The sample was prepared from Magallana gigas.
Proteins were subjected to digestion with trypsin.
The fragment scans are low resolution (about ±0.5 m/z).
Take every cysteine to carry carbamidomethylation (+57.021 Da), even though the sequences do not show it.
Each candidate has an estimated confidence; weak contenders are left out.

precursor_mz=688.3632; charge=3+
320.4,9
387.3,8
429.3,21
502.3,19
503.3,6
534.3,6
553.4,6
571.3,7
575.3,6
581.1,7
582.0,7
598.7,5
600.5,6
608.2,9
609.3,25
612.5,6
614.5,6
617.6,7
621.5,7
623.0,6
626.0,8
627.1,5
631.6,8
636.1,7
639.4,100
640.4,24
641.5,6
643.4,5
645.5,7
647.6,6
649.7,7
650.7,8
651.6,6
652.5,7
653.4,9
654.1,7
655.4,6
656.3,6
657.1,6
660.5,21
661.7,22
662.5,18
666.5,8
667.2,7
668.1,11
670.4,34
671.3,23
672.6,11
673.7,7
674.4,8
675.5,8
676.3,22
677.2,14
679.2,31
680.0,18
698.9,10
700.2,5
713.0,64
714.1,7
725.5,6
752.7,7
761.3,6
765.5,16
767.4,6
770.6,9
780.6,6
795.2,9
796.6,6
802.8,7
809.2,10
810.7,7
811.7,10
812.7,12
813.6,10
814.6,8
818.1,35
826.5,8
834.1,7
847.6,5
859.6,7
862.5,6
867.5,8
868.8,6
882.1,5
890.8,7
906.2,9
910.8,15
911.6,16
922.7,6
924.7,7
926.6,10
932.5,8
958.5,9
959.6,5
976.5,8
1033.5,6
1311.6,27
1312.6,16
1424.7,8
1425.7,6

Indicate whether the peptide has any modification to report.
No.

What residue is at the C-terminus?
Lysine [K].

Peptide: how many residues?
19 residues in total.

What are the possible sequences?
ITINEELYGYDIPIPGGAK
Estimated probability: 0.99

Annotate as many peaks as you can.
mz,ion
320.4,y(7)^2
429.3,y(5)
553.4,b(5)-H2O
571.3,b(5)
626.0,y(12)^2
639.4,y(7)
640.4,y(7)+i
713.0,b(12)^2
809.2,b(14)-H2O^2
811.7,y(15)^2
818.1,b(14)^2
867.5,y(9)
958.5,b(8)-H2O
976.5,b(8)
1033.5,b(9)
1311.6,b(11)
1312.6,b(11)+i
1424.7,b(12)
1425.7,b(12)+i